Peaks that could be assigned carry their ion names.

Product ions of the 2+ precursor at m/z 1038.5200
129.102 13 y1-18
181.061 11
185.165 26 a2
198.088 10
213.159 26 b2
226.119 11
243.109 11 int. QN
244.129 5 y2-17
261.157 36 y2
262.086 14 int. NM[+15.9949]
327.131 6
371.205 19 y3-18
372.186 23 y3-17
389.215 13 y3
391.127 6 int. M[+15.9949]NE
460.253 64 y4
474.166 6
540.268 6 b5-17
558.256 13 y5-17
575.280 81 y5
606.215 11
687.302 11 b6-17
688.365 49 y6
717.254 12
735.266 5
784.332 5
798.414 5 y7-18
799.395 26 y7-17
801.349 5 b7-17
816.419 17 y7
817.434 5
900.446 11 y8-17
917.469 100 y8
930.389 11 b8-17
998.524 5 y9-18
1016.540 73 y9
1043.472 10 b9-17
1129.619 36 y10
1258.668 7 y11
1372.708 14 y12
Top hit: VLETNM[+15.9949]NEIVTQIDAQNK
Est. probability: 99%
Modified residues: oxidation on M6
Chemical formula: C86H146N24O33S
Precursor error: +2.4 ppm
Protein: AP-3 complex subunit sigma-1 (AP3S1, Q92572)
Organism: Homo sapiens
Neutral mass: 2075.025 Da

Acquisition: Species: Homo sapiens. Fragmentation by HCD.